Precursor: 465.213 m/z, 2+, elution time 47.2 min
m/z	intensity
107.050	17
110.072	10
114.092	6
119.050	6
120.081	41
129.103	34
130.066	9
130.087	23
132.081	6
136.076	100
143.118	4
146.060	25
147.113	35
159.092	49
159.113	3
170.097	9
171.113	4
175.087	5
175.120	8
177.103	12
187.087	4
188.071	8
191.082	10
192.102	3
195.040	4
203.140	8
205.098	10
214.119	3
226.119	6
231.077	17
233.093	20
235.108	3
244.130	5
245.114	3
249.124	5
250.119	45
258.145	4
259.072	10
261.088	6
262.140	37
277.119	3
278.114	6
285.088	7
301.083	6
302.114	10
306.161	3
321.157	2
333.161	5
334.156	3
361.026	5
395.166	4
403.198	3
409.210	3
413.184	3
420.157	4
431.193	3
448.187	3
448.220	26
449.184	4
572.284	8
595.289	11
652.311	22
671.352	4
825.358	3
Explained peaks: 147.11 y1, 262.14 y2, 448.22 y3, 595.29 y4, 652.31 y5, 278.11 b2, 129.10 y1-H2O, 130.09 y1-NH3, 244.13 y2-H2O, 245.11 y2-NH3, 431.19 y3-NH3, 261.09 b2-NH3, 250.12 a2, 177.10 internal-GF-CO, 205.10 internal-GF, 302.11 internal-WD, 306.16 internal-FW-CO, 334.16 internal-FW, 449.18 internal-FWD, 120.08 immonium F, 136.08 immonium Y, 159.09 immonium W
ID: NYGFWDK (confidence 99%)
Mods: none | Calculated mass: 928.4079 Da | Bonds covered: 5 of 6 | Protein: Hyaluronan and proteoglycan link protein 1 (HAPLN1, Q28381) | Precursor neutral mass: 928.411 Da | Residues whose order the peaks leave open: N1-Y2

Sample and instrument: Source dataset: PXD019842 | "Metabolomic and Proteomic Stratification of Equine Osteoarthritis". The sample comes from Equus caballus. Experimental condition: material: synovial fluid; extract: ProteoMiner depleted. The enzyme used for digestion was trypsin. Mass spectrometer used: Q Exactive.